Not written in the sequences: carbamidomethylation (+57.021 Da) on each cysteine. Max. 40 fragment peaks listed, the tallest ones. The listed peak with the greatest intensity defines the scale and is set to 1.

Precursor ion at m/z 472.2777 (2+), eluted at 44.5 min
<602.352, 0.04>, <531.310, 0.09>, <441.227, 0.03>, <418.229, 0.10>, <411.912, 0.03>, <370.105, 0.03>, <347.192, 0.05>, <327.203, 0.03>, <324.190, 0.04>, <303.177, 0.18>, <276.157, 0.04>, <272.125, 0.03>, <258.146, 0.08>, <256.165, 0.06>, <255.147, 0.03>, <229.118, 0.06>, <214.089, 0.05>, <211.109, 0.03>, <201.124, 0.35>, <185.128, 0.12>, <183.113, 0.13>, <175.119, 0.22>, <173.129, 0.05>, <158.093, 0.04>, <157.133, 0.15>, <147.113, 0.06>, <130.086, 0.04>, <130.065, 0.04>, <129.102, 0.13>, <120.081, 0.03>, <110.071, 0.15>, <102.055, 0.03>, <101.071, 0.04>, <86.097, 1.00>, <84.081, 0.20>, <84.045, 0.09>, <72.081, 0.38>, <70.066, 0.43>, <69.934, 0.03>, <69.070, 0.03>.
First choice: EVIALAAEK
Estimated probability: 99%
PTMs: none
Chemical formula: C42H74N10O14
Bonds covered: 7 of 8
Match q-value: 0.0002
Neutral mass: 942.541 Da
Assignments: 147.113 [y1], 276.157 [y2], 347.192 [y3], 418.229 [y4], 531.310 [y5], 602.352 [y6], 229.118 [b2], 129.102 [y1-H2O], 130.086 [y1-NH3], 258.146 [y2-H2O], 211.109 [b2-H2O], 324.190 [b3-H2O], 102.055 [a1], 201.124 [a2], 157.133 [internal IA-CO], 185.128 [internal IA], 256.165 [internal ALA], 272.125 [internal AAE], 327.203 [internal ALAA], 72.081 [immonium V], 84.045 [immonium E-H2O], 84.081 [immonium K-NH3], 86.097 [immonium L/I]

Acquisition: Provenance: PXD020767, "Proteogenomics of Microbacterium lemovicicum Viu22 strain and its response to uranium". Source species: Microbacterium sp. LEw-1055. Enzyme used for proteolysis: trypsin. Data were collected on Q Exactive HF.